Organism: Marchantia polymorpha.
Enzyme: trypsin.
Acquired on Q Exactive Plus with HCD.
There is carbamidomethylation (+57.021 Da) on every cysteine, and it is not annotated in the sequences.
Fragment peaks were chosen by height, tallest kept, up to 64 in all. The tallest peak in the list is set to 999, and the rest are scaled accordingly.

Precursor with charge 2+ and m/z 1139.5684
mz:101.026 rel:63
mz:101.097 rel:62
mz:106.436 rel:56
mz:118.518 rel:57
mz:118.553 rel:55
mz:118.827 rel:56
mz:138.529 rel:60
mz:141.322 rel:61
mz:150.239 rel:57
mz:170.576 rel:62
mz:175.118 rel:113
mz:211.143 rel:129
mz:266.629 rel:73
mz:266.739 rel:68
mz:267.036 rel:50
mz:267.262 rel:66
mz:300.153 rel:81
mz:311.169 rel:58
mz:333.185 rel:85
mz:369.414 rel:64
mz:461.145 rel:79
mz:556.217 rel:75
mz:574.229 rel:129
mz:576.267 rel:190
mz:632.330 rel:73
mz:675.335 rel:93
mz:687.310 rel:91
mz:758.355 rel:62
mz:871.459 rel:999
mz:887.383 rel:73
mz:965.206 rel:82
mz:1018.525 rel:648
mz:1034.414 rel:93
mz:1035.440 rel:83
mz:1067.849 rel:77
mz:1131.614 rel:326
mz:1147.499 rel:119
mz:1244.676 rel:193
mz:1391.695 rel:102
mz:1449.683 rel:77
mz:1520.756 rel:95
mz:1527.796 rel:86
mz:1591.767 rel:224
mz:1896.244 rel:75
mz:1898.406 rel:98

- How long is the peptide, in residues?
  Residues: 20.

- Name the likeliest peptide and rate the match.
  ISDEEIAEM(ox)LLFPVVNESAR - near certain, 99%

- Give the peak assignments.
  175.118 y1+, 333.185 y3+, 461.145 internal SDEE, 556.217 b5-H2O+, 574.229 b5+, 576.267 y5+, 675.335 y6+, 687.310 b6+, 758.355 b7+, 871.459 y8+, 887.383 b8+, 1018.525 y9+, 1034.414 b9+, 1131.614 y10+, 1147.499 b10+, 1244.676 y11+, 1391.695 y12+, 1520.756 y13+, 1527.796 y14-CH4SO+, 1591.767 y14+

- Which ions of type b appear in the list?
  b5, b6, b7, b8, b9 and b10.